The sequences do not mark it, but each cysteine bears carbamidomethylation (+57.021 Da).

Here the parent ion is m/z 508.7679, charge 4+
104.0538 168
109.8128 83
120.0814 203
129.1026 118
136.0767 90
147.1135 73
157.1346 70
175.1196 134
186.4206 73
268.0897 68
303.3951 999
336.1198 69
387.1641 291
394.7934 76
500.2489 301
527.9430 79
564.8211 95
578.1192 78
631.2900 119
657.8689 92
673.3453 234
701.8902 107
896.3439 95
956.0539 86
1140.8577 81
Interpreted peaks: 104.0538 (immonium M); 175.1196 (y1); 387.1641 (b3); 500.2489 (b4); 564.8211 (y9(2+)); 631.2900 (b5); 657.8689 (y11(2+))
Assignment: RDDLMSSVWNSRPTVLR
Posterior probability: 90%
Next best: none in contention
Molecular formula: C86H142N28O27S
Precursor error: +5.2 ppm
Explained intensity: 31%
Source protein: Protein lethal(2)essential for life (l(2)efl, P82147)
Location: 35-51
Species: Drosophila melanogaster
Measured neutral mass: 2031.042 Da

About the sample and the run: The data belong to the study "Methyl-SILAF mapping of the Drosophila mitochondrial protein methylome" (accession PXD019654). The sample comes from Drosophila melanogaster. Proteolysis was carried out with trypsin. The spectra were recorded with HCD fragmentation.